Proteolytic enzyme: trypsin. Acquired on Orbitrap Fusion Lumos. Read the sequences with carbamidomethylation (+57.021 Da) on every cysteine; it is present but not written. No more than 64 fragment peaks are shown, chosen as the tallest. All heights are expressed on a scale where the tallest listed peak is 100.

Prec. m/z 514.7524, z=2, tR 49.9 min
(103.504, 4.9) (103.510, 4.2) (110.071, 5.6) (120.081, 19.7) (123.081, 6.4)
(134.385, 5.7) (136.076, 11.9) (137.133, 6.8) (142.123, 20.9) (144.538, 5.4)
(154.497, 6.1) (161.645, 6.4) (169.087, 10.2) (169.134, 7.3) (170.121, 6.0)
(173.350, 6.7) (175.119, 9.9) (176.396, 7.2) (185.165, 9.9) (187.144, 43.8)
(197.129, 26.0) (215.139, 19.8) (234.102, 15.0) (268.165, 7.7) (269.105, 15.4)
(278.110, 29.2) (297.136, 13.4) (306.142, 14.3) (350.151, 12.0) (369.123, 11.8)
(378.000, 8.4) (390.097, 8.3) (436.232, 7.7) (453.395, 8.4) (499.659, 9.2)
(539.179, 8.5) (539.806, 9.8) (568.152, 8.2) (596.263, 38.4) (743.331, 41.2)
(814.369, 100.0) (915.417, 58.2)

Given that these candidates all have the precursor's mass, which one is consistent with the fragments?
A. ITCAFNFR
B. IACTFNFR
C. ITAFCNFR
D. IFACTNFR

Answer: C (ITAFCNFR). Matches (b and y ions) = 5 for A, 3 for B, 7 for C and 3 for D.

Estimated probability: 0.99
Fragment ions:
120.081  immonium F
175.119  y1
187.144  a2
197.129  b2-H2O
215.139  b2
268.165  b3-H2O
436.232  y3
596.263  y4
743.331  y5
814.369  y6
915.417  y7